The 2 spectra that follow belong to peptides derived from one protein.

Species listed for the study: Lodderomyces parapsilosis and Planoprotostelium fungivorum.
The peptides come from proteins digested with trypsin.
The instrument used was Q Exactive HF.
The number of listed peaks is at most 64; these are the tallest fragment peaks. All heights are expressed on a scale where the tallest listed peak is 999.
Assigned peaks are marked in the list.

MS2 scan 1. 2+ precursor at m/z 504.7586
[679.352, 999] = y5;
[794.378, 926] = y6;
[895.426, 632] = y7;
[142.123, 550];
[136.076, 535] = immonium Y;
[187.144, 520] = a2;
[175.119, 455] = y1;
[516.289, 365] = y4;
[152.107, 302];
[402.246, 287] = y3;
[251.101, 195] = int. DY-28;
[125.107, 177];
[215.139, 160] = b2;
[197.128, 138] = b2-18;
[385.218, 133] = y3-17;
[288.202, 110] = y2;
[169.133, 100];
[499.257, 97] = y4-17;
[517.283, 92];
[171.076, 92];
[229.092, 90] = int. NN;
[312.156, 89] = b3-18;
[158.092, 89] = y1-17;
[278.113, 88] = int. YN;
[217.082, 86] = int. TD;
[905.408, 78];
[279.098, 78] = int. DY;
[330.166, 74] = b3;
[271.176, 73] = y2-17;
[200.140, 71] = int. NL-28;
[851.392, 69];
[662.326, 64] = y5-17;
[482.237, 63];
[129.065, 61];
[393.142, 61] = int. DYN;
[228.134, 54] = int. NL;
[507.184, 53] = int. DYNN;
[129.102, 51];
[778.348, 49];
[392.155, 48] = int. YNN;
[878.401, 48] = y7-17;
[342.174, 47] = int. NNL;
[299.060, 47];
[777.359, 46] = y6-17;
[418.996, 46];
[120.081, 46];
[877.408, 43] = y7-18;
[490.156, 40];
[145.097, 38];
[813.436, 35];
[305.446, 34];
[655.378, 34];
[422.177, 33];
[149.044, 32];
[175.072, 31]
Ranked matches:
* LTDYNNLR [99%]

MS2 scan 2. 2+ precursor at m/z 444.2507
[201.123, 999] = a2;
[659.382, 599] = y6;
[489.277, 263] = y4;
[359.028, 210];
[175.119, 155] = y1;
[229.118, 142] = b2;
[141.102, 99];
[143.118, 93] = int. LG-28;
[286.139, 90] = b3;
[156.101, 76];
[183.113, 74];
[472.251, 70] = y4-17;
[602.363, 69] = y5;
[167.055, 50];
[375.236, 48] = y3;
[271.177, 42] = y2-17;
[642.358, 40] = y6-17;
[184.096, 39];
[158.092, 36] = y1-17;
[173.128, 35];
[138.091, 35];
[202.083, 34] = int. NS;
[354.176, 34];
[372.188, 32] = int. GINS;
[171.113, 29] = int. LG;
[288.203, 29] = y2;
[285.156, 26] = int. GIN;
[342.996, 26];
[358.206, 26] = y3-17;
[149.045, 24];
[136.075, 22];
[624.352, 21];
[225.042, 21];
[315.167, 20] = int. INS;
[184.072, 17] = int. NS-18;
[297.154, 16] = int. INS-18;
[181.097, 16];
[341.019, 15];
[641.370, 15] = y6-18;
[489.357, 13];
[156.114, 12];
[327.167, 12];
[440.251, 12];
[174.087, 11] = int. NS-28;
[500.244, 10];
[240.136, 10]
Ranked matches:
* DLGINSIR [99%]

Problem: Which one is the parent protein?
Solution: X8 domain-containing protein (PROFUN_08340, A0A2P6NI47, Planoprotostelium fungivorum).

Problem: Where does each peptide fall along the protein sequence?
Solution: DLGINSIR (569-576), LTDYNNLR (800-807).

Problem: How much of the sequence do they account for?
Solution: 16 of 1080 amino acid residues (1%).